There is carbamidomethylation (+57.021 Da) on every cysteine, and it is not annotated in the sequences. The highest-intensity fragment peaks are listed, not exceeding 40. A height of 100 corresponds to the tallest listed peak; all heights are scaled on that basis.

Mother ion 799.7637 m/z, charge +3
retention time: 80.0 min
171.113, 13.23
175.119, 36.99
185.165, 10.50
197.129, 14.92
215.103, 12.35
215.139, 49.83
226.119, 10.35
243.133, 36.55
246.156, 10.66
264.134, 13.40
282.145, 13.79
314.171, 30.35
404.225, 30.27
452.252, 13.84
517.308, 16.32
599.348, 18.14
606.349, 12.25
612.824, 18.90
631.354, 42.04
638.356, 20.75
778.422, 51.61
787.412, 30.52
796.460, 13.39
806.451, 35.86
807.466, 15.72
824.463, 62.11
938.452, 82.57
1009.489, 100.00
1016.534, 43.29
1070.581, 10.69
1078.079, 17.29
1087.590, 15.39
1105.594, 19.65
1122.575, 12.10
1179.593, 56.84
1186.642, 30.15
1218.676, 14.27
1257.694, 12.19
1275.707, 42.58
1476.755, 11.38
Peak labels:
171.113  int IG
175.119  y1+
215.139  a2+
226.119  int PQ
243.133  b2+
264.134  int PPS-H2O
282.145  int PPS
404.225  y3+
452.252  b8-H2O++
517.308  y4+
599.348  b5+
631.354  y5+
638.356  b12++
778.422  y6+
787.412  y14++
806.451  b7-H2O+
824.463  b7+
938.452  y7+
1009.489  y8+
1078.079  y19++
1087.590  b10-H2O+
1105.594  b10+
1122.575  y9+
1179.593  y10+
1218.676  b11+
1257.694  b12-H2O+
1275.707  b12+
1476.755  y13+
Candidate sequences:
  ELLSRPQPPSIGIACFNLTQR - 0.99
Chemical formula: C105H173N31O31S
Calculated mass: 2396.2634 Da
Error: +2.4 ppm
Share of listed intensity explained: 80%
Source protein: DNA helicase (MXAN_0520, Q1DEY4)
Residues: 1204-1224
Organism: Myxococcus xanthus
Residues the ladder does not order: E1-L2, L3-R5, P6-Q7, P9-S10, T19-Q20

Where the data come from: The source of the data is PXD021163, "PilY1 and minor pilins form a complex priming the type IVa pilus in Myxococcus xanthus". organism=Myxococcus xanthus DK 1622. Sample conditions: strain: DK1622 derivative. Proteolysis was carried out with trypsin. Run on Q Exactive.